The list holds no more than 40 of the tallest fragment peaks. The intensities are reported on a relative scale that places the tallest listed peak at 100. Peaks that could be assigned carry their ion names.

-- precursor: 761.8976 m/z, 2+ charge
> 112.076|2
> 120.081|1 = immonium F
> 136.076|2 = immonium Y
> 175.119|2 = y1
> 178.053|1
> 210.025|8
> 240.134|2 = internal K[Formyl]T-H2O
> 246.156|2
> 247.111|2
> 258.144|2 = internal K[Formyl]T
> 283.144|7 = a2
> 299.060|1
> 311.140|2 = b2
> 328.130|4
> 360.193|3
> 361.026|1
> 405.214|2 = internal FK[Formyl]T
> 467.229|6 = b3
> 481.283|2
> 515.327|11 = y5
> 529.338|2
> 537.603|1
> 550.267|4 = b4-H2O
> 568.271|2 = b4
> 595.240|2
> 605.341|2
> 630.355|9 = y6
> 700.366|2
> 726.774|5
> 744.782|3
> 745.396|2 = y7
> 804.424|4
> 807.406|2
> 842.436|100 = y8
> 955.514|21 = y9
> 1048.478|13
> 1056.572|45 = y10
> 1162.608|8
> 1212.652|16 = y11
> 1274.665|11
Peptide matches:
#1 YFK[Formyl]TLPDDLAGVR 90%
PTMs: formylation on K3
Calculated monoisotopic mass: 1521.7827 Da
Error: -1.4 ppm
Share of listed intensity explained: 74%
Source protein: Glycoside hydrolase (CHLRE_03g171050v5, A0A2K3DX29)
Position in protein: 438-450
Organism: Chlamydomonas reinhardtii
Measured neutral mass: 1521.781 Da
Stretches of unproven order: Y1-F2, L9-V12

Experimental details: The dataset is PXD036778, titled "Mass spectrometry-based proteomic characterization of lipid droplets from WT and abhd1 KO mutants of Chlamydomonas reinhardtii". Sample origin: Chlamydomonas reinhardtii. Cleavage enzyme: trypsin. These spectra were measured on Q Exactive HF.